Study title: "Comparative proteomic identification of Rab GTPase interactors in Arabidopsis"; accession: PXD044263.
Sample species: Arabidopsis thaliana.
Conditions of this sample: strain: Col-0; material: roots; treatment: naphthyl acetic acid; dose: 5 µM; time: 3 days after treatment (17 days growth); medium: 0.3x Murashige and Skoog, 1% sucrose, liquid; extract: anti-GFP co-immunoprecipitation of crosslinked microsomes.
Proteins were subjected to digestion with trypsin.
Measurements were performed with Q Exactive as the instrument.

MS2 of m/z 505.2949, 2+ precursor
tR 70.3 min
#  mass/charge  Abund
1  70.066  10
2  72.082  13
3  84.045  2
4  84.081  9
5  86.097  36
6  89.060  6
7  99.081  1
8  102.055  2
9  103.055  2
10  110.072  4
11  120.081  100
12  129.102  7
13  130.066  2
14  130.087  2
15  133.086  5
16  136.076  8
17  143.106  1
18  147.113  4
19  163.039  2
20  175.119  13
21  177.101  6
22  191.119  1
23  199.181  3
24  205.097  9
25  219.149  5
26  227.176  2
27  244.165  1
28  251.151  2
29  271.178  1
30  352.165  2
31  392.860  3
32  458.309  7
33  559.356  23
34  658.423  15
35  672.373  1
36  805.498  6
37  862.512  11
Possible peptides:
1. FGFVTGLIR | secure, 99%
Mods: none
Intensity explained: 76%
Bonds covered: 6 of 8
Explained peaks:
Imm-V	72.082
Imm-L/I	86.097
Imm-F	120.081
y1	175.119
a2	177.101
LI-28 internal	199.181
b2	205.097
LI internal	227.176
y2-17	271.178
b3	352.165
y4	458.309
y5	559.356
y6	658.423
y7	805.498
y8	862.512